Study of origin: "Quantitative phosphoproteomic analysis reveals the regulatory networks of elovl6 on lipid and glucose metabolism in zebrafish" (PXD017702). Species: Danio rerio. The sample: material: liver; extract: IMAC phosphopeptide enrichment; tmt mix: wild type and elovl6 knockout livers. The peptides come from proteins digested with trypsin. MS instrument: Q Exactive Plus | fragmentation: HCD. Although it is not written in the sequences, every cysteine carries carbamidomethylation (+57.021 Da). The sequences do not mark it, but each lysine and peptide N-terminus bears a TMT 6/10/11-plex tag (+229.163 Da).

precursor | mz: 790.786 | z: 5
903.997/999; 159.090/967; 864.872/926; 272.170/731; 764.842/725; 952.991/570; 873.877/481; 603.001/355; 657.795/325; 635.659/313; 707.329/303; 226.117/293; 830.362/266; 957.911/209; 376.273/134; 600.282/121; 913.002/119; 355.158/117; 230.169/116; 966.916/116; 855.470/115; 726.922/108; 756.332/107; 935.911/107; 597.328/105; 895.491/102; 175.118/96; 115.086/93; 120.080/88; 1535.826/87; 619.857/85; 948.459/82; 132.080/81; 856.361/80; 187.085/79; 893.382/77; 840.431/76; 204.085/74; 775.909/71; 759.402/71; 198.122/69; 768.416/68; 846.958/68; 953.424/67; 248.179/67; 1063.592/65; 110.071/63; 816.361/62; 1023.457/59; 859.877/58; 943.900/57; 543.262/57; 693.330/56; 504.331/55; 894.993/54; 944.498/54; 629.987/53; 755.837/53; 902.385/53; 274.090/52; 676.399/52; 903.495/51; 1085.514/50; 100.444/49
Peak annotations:
y1 175.12
y2 272.17
y11^2 775.91
y12^2 840.43
y14^2 952.99
y14^3 635.66
b7 948.46
b8 1085.51
b8^2 543.26
b9^2 600.28
b10^2 657.80
b11^2 707.33
b12^2 764.84
b13^2 830.36
b14^2 873.88
b15^2 966.92
b16^2 1023.46
y9-H3PO4^2 619.86
y10-H3PO4^2 676.40
y11-H3PO4^2 726.92
y13-H3PO4^2 855.47
y14-H3PO4^2 904.00
b12-H2O^2 755.84
b12-NH3^2 756.33
b14-H2O^2 864.87
b15-H2O^2 957.91
internal-PQ-CO 198.12
internal-PQ 226.12
internal-PQE 355.16
imm. H 110.07
imm. W 159.09
tag ion 230.17
Call: VEMGTSNHNDVDMSWIPQETLNQINKAS(ph)PR
Reliability: secure
Mods: phosphorylation on S28 | Elemental formula: C159[13C]8H268N45[15N]2O57PS2 | Theoretical neutral mass: 3948.8905 Da | Matched intensity: 77% | Bonds covered: 14 of 29 | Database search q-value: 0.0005 | Measured neutral mass: 3948.894 Da